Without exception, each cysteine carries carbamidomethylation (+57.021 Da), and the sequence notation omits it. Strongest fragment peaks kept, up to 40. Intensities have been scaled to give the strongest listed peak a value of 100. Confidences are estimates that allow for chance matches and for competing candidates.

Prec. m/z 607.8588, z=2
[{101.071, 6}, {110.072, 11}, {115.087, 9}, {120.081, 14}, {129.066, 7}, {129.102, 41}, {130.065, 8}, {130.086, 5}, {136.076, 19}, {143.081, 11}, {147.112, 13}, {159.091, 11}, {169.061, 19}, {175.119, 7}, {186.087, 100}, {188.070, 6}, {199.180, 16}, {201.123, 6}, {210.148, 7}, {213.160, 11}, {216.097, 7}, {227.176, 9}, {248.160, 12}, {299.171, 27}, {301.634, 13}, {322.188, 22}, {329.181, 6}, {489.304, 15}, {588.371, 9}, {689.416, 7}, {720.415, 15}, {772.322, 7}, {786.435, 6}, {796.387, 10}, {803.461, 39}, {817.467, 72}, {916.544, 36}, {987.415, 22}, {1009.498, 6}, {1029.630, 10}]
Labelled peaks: [(101.071, "imm(Q)"), (129.066, "GA internal"), (129.102, "y1-H2O"), (130.086, "y1-NH3"), (147.112, "y1"), (169.061, "b2-NH3"), (186.087, "b2"), (199.180, "IL-CO internal"), (201.123, "TV internal"), (216.097, "NT internal"), (227.176, "IL internal"), (248.160, "y2"), (299.171, "b3"), (329.181, "LNT internal"), (489.304, "y5"), (588.371, "y6"), (689.416, "y7"), (786.435, "y8-NH3"), (803.461, "y8"), (916.544, "y9"), (1029.630, "y10")]
Proposed sequence: GQILNTVGAITK (confidence 99%)
Chemical formula: C53H95N15O17
Monoisotopic mass: 1213.7030 Da
Error: +0.0 ppm
Cleavages seen: 8 of 11
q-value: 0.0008
Source protein: Vitamin K-dependent protein Z (proz.L, A0A1L8HH14)
Protein positions: 176-187
Cleavage: one end was not made by the enzyme

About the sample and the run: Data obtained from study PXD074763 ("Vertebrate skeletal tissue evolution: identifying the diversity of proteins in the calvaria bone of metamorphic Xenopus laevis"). Sample from Xenopus laevis. Sample details: material: calvaria bone (frontoparietal); time: stage NF60 (metamorphic tadpole). Proteins were proteolysed with trypsin. Instrument used: Q Exactive HF-X. These are deconvoluted peaks, so an ion of higher charge, the precursor included, can appear at its 1+ m/z.